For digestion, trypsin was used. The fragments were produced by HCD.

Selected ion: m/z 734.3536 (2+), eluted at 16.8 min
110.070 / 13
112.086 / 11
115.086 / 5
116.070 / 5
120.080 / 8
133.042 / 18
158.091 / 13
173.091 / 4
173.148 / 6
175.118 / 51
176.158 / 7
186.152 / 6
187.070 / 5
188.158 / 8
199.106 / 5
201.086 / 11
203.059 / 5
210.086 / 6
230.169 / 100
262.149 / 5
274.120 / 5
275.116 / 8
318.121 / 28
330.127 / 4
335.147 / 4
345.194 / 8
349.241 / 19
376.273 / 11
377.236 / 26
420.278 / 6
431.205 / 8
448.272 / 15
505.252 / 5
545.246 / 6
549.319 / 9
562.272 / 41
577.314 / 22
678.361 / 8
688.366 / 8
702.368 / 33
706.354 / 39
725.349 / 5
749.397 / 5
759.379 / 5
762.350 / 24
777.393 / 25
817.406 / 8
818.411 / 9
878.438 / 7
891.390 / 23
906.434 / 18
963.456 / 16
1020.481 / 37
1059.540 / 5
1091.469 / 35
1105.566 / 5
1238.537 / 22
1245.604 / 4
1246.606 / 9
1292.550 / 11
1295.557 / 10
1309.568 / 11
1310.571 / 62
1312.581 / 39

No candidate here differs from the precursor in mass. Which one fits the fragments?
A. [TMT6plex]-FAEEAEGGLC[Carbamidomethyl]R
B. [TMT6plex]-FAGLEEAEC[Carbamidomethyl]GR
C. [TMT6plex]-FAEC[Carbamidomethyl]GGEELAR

Answer: A ([TMT6plex]-FAEEAEGGLC[Carbamidomethyl]R).

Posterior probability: 99%
Fragment assignments:
y1	175.118
y2	335.147
y4	505.252
y5	562.272
y7	762.350
y8	891.390
y10	1091.469
b1	377.236
b2	448.272
b3	577.314
b4	706.354
b5	777.393
b6	906.434
b7	963.456
b8	1020.481
y1-NH3	158.091
y2-NH3	318.121
y3-NH3	431.205
y5-NH3	545.246
b5-H2O	759.379
a1	349.241
a2	420.278
a3	549.319
a4	678.361
a5	749.397
a6	878.438
prec-H2O++	725.349
internal AE-CO	173.091
internal EG	187.070
internal AE	201.086
internal LC[Carbamidomethyl]	274.120
internal AEE	330.127
immonium R-NH3	112.086
immonium F	120.080
immonium C(cam)	133.042
tag ion	230.169